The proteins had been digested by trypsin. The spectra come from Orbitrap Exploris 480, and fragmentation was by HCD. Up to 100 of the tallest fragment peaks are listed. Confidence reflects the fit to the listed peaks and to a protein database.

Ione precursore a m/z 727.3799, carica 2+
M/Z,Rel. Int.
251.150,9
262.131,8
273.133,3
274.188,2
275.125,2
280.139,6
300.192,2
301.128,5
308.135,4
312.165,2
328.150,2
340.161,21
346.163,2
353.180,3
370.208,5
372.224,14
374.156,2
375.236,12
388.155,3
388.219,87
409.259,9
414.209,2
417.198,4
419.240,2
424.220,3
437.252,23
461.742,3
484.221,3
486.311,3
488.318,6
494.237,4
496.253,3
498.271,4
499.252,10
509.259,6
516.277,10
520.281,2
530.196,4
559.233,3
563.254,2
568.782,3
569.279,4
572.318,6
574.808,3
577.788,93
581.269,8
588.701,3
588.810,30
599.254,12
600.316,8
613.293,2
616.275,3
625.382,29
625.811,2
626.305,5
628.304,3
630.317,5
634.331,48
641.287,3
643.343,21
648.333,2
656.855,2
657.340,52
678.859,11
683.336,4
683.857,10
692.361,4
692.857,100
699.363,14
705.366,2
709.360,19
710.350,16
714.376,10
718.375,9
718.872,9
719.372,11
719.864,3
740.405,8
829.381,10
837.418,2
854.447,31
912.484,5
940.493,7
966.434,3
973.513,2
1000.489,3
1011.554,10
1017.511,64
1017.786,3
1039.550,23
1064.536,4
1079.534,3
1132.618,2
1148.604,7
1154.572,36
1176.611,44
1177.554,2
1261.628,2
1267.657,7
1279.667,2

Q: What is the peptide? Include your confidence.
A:
* SVIHYNDHITVR (prob. 99%)

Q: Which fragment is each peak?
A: y2 (274.188) | y3 (375.236) | y4 (488.318) | y5 (625.382) | y6 (740.405) | y7 (854.447) | y8 (1017.511) | y8(2+) (509.259) | y9 (1154.572) | y9(2+) (577.788) | y10 (1267.657) | y10(2+) (634.331) | y11(2+) (683.857) | b3 (300.192) | b4 (437.252) | b5 (600.316) | b7 (829.381) | b8 (966.434) | b9 (1079.534) | y7-NH3 (837.418) | y8-NH3 (1000.489) | y9-H2O(2+) (568.782) | y9-NH3(2+) (569.279) | y10-NH3(2+) (625.811) | b4-H2O (419.240) | b11-H2O (1261.628) | a4 (409.259) | a5 (572.318) | parent-H2O(2+) (718.375) | parent-NH3(2+) (718.872) | internal-HYND (530.196) | parent-NH3(2+)+i (719.372)

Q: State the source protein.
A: Restriction/modification enzyme (MXAN_1808, Q1DBB9), residues 1552 to 1563.

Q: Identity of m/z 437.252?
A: Peak m/z 437.252 -> b4: the first 4 residues (SVIH), charge 1+.

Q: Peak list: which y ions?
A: y2, y3, y4, y5, y6, y7, y8, y9, y10 and y11.

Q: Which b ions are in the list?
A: b3, b4, b5, b7, b8 and b9.